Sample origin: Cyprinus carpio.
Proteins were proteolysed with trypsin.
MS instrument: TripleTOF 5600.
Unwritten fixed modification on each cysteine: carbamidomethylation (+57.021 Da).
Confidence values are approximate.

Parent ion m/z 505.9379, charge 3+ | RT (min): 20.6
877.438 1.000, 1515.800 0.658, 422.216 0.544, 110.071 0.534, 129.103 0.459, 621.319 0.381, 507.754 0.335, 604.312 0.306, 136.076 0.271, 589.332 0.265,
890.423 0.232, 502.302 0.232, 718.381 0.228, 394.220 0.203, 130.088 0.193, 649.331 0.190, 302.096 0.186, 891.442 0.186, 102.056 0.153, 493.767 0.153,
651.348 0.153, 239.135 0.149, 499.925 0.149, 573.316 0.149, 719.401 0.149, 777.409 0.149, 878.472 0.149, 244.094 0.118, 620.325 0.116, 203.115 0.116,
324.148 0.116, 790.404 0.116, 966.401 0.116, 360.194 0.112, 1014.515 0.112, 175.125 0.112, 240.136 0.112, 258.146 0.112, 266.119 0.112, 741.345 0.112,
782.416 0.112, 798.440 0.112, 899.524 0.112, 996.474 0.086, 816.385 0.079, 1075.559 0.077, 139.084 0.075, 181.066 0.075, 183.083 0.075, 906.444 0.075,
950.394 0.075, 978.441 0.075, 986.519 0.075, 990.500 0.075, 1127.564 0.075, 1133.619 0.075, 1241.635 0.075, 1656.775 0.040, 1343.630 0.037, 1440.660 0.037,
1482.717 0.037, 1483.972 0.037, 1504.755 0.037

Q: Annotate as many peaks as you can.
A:
* 877.438 = b7
* 1515.800 = precursor
* 110.071 = Imm-H
* 129.103 = y1-18
* 621.319 = b10^2
* 507.754 = b8^2
* 136.076 = Imm-Y
* 502.302 = y4
* 130.088 = y1-17
* 649.331 = b5
* 102.056 = Imm-E
* 499.925 = precursor-18^3
* 620.325 = y10^2
* 1014.515 = b8
* 258.146 = y2-17
* 996.474 = b8-18
* 1127.564 = b9
* 1241.635 = b10

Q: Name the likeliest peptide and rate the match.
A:
  YLRSELDHINQK | very strong

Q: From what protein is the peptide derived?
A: Desmoplakin a (dspa, A0A8C1SCN8), residues 767 to 778; number of other genes with the same peptide: 9.

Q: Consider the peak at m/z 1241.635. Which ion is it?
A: The ion b10 gives the peak at m/z 1241.635; it corresponds to the first 10 residues (YLRSELDHIN), charge 1+.